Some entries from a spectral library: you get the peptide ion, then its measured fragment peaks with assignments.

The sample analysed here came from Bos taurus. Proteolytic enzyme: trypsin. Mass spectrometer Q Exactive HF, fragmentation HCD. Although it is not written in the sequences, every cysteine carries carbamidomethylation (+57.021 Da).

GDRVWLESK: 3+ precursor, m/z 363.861
147.113 : 349 y1;
159.092 : 233 Imm-W;
175.119 : 244;
176.107 : 246;
183.149 : 345;
185.165 : 94;
186.092 : 108;
186.123 : 244;
211.144 : 197;
217.744 : 83;
219.149 : 225;
221.128 : 176;
226.119 : 129;
231.149 : 121;
234.145 : 193 y2;
235.144 : 107;
236.643 : 113;
244.129 : 84;
247.145 : 116;
248.160 : 386;
249.123 : 323;
259.143 : 172;
262.140 : 390;
293.658 : 133;
303.177 : 180;
313.703 : 103;
326.171 : 130;
329.155 : 215 b3;
345.177 : 277 y3-H2O;
358.212 : 167;
375.226 : 161;
416.262 : 201;
428.225 : 91 b4;
464.264 : 96;
472.276 : 458;
476.271 : 199 y4;
529.344 : 132;
578.321 : 203;
614.305 : 82 b5;
626.398 : 1000
Assignment confidence: near certain

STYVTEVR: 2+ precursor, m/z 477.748
143.081 : 334;
147.113 : 197;
157.134 : 105;
158.093 : 127 y1-NH3;
161.092 : 358 a2;
171.076 : 124 b2-H2O;
175.119 : 562 y1;
183.113 : 82 VT-H2O internal;
183.150 : 87;
187.144 : 336;
189.086 : 272 b2;
201.124 : 128 VT internal;
215.140 : 101;
216.098 : 67;
216.574 : 346;
225.098 : 74;
226.120 : 67;
235.144 : 367 YV-CO internal;
237.125 : 110 TY-CO internal;
251.150 : 66;
257.162 : 119 y2-NH3;
263.137 : 95 YV internal;
265.119 : 89 TY internal;
274.188 : 487 y2;
304.121 : 143;
306.150 : 71;
334.139 : 308 b3-H2O;
352.152 : 65 b3;
462.267 : 80;
463.273 : 91;
469.245 : 68;
504.278 : 1000 y4;
552.315 : 97;
603.346 : 764 y5;
609.338 : 83;
610.341 : 91;
738.390 : 147;
739.383 : 120;
766.410 : 820 y6;
782.402 : 95
Assignment confidence: near certain